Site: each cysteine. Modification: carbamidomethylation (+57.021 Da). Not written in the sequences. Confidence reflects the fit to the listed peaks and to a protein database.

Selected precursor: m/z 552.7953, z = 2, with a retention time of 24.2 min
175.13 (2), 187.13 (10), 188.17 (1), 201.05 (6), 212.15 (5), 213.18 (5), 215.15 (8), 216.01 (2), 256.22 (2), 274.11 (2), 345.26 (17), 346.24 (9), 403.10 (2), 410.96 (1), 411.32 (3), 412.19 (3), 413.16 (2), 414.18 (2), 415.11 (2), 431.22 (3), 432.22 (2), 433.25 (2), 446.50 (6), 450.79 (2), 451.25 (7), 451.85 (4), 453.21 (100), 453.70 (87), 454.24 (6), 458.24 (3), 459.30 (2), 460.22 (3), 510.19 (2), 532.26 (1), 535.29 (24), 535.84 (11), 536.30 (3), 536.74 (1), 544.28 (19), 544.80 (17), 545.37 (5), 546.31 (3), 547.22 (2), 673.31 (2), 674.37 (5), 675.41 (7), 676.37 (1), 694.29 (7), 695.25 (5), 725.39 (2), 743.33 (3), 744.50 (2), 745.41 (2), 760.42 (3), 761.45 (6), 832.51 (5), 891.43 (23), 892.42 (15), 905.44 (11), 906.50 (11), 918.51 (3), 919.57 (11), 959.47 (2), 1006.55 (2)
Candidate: VSSSAQSLPTK
Estimated probability: 90%
Runners-up: -
Mass error: -5.6 ppm
Explained intensity: 8%
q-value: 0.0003
Protein's organism: Prymnesium parvum
Measured neutral mass: 1103.576 Da
Peaks accounted for: b2 187.13 | b3 274.11 | y3 345.26 | y4 458.24 | y6 673.31 | b8-NH3 743.33 | b8 760.42 | y9 918.51

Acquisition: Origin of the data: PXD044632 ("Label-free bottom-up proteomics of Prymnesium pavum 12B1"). Biological source: Prymnesium parvum. Experimental condition: strain: 12B1; material: lyophilized cell pellet; extract: tryptic peptides (urea/SDS lysate). The enzyme used for digestion was trypsin. The mass spectrometer used was Orbitrap Fusion, with CID as the fragmentation method. Low-resolution MS/MS; allow 0.5 m/z on fragment masses.